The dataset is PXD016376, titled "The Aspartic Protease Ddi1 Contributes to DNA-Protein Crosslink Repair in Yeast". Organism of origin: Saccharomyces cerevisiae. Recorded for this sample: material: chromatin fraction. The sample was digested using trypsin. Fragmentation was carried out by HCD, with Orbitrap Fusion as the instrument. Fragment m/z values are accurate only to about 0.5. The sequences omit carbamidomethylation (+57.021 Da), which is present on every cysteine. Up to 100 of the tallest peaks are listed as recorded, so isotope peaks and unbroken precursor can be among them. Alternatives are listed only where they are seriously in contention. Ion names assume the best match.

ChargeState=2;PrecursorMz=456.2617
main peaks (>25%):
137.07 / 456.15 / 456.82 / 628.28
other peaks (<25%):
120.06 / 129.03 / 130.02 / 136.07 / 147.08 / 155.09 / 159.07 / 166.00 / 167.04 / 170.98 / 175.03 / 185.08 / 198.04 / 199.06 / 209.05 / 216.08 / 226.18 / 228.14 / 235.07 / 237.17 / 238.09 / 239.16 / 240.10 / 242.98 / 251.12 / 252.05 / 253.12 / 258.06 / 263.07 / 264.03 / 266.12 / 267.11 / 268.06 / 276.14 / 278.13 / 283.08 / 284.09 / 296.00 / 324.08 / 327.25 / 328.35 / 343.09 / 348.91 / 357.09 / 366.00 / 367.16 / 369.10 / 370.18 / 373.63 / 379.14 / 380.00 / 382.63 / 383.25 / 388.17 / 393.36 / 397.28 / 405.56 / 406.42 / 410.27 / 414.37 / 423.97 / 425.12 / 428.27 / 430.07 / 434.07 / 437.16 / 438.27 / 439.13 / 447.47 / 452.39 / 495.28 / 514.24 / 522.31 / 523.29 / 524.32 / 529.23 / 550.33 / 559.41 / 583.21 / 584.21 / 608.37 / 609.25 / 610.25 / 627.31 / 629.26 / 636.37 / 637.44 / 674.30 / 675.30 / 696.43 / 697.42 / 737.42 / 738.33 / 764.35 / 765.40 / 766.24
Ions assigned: 155.09 (y_1), 226.18 (y_2), 327.25 (y_3), 529.23 (y_5), 628.28 (y_6), 764.35 (y_7), 284.09 (b_2), 383.25 (b_3), 137.07 (y_1-H2O), 610.25 (y_6-H2O), 266.12 (b_2-H2O), 447.47 (prec-H2O++), 629.26 (y_6 13C)
Putative peptide: FK[+8.0142]VDSTAK[+8.0142] (prob. 99%)
Modified residues: a heavy SILAC label on K2 and a heavy SILAC label on K8
Elemental formula: C28[13C]12H66N6[15N]4O13
Precursor error: -0.7 ppm
Share of listed intensity explained: 24%
Source protein: T-complex protein 1 subunit beta (CCT2, P39076)
Position in protein: 250-257
Taxon: Saccharomyces cerevisiae
Precursor neutral mass: 910.509 Da
Order not shown by the fragments: D4-S5